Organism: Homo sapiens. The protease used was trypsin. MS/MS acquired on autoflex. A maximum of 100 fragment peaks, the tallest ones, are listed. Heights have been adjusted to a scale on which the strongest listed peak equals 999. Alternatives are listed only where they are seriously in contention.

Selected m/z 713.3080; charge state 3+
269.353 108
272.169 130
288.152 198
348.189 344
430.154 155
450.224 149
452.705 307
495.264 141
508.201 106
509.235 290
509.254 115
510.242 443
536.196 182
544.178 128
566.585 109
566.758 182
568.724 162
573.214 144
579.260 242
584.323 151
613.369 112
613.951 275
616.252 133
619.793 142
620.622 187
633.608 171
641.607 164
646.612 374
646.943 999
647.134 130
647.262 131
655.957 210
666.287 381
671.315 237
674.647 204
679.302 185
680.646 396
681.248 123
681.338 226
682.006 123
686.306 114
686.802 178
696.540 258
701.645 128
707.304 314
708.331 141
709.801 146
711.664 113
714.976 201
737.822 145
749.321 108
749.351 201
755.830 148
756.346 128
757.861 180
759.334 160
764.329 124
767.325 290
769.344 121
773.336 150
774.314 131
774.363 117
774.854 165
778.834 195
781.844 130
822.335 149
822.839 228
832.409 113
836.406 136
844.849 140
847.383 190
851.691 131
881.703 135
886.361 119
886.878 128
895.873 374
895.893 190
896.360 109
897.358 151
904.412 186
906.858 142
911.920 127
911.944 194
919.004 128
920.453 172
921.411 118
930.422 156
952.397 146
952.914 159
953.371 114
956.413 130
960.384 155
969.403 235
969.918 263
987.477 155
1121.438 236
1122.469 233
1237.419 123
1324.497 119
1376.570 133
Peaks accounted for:
y4: 450.224
y5: 579.260
y6: 666.287
y8: 904.412
y8++: 452.705
y9++: 509.254
y10++: 566.758
y13++: 778.834
y14++: 822.335
y15++: 895.873
y16++: 969.403
y16+++: 646.612
b3: 348.189
b4: 495.264
b9: 1121.438
b11++: 686.306
b14++: 844.849
b16++: 952.914
y7-H2O: 749.321
y12-NH3++: 686.802
y15-H2O++: 886.878
p-H3PO4+++: 680.646
p-H2O+++: 707.304
y14++ isotope: 822.839
Potential peptides:
- SLFFSS[+79.9663]KEDIHTSESESK, probability 0.80
- SLFFS[+79.9663]SKEDIHTSESESK, probability 0.15
Protein: Rho GTPase-activating protein 29 (ARHGAP29, Q52LW3)
Location: 925-942